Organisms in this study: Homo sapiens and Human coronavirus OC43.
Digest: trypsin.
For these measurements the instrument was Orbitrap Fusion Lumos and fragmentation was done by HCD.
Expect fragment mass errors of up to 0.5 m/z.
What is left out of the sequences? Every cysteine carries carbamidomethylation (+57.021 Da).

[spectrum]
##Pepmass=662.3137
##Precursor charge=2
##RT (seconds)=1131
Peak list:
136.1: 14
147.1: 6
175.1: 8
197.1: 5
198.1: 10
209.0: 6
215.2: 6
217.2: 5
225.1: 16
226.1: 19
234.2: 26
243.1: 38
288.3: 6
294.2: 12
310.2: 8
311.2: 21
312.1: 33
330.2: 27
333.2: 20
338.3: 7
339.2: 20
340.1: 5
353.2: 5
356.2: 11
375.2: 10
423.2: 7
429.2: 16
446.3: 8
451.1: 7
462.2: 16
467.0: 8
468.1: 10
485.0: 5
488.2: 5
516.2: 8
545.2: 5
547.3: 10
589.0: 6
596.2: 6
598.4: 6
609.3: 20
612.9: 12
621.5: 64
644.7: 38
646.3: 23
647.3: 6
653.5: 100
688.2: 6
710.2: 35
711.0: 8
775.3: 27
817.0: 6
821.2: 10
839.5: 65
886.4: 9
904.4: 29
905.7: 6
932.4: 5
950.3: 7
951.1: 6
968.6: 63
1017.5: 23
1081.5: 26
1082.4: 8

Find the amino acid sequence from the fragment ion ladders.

The precursor is at m/z 662.3137, its charge is 2+, and its neutral mass is 1322.613 Da.

Series: y; read from: C-terminus; start: water plus a proton (19.018):
y1 175.1: +156.1 = R
y2 288.3: +113.2 = L/I
y3 375.2: +86.9 = S
y4 462.2: +87.0 = S
y5 609.3: +147.1 = a mass that would fit F, or M(+15.99)
y6 710.2: +100.9 = T
y7 839.5: +129.3 = E
y8 968.6: +129.1 = E
y9 1081.5: +112.9 = L/I
Taking the last y ion from MH+ leaves 242.1 = possibly E + L/I, or K/Q + N

b series from the N-terminal end, starting value H+ (1.007):
b2 243.1: +242.1 = possibly E + L/I, or K/Q + N
b3 356.2: +113.1 = L/I

Putting the steps together: <gap 242.1>LEET<gap 147.1>SSLR. This is not a full sequence. L = Leu or Ile.

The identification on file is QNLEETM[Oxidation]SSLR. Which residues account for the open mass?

The gap of 242.1 is QN, calculated 242.102.
The gap of 147.1 is M[Oxidation], calculated 147.035.
The whole peptide comes to 1322.614 Da, against 1322.613 measured.

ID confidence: 0.99
Assigned peaks:
y1: 175.1
y2: 288.3
y3: 375.2
y4: 462.2
y5: 609.3
y6: 710.2
y7: 839.5
y8: 968.6
y9: 1081.5
y10^2+: 598.4
b2: 243.1
b3: 356.2
b2-18: 225.1
b2-17: 226.1
b3-17: 339.2
b4-17: 468.1
b5-18: 596.2
b8-17: 932.4
a2: 215.2
p-18^2+: 653.5
y6 iso1: 711.0
y9 iso1: 1082.4